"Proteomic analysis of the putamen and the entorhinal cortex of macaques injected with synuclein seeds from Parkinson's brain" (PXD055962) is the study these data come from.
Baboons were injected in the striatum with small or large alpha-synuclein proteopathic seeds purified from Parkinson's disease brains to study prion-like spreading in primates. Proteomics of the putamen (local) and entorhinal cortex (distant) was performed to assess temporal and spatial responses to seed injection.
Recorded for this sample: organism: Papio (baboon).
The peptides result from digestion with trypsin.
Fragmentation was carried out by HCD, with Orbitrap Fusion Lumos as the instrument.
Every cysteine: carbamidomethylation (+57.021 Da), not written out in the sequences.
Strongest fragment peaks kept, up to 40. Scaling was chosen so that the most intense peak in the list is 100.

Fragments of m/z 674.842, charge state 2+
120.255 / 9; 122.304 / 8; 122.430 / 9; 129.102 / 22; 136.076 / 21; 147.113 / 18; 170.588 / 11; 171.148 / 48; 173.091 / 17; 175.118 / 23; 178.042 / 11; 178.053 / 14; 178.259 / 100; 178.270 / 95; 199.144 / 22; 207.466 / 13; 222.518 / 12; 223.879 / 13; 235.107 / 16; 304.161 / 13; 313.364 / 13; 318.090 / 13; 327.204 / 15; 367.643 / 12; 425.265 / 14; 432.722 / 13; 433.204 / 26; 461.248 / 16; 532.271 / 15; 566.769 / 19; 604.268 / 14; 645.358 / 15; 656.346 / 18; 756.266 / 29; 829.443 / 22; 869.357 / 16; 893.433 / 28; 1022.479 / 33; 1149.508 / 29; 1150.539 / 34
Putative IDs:
* VVQETM(ox)LVEER	99%
Mods: oxidation on M6; Chemical formula: C56H97N15O21S; Theoretical neutral mass: 1347.6704 Da; Explained intensity: 35%; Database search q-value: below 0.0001; Protein: Erythrocyte membrane protein band 4.1 like 3 (EPB41L3, A0A2I3LM92); Position in protein: 1128-1138; Observed mass: 1347.669 Da
Peak annotations:
120.255 / 9 "?"; 122.304 / 8 "?"; 122.430 / 9 "?"; 129.102 / 22 "?"; 136.076 / 21 "?"; 147.113 / 18 "?"; 170.588 / 11 "?"; 171.148 / 48 "a_2"; 173.091 / 17 "?"; 175.118 / 23 "y_1"; 178.042 / 11 "?"; 178.053 / 14 "?"; 178.259 / 100 "?"; 178.270 / 95 "?"; 199.144 / 22 "b_2"; 207.466 / 13 "?"; 222.518 / 12 "?"; 223.879 / 13 "?"; 235.107 / 16 "?"; 304.161 / 13 "y_2"; 313.364 / 13 "?"; 318.090 / 13 "?"; 327.204 / 15 "b_3"; 367.643 / 12 "?"; 425.265 / 14 "?"; 432.722 / 13 "?"; 433.204 / 26 "y_3"; 461.248 / 16 "?"; 532.271 / 15 "y_4"; 566.769 / 19 "y_9-H2O++"; 604.268 / 14 "?"; 645.358 / 15 "y_5"; 656.346 / 18 "?"; 756.266 / 29 "?"; 829.443 / 22 "y_7-CH4SO"; 869.357 / 16 "?"; 893.433 / 28 "y_7"; 1022.479 / 33 "y_8"; 1149.508 / 29 "?"; 1150.539 / 34 "y_9"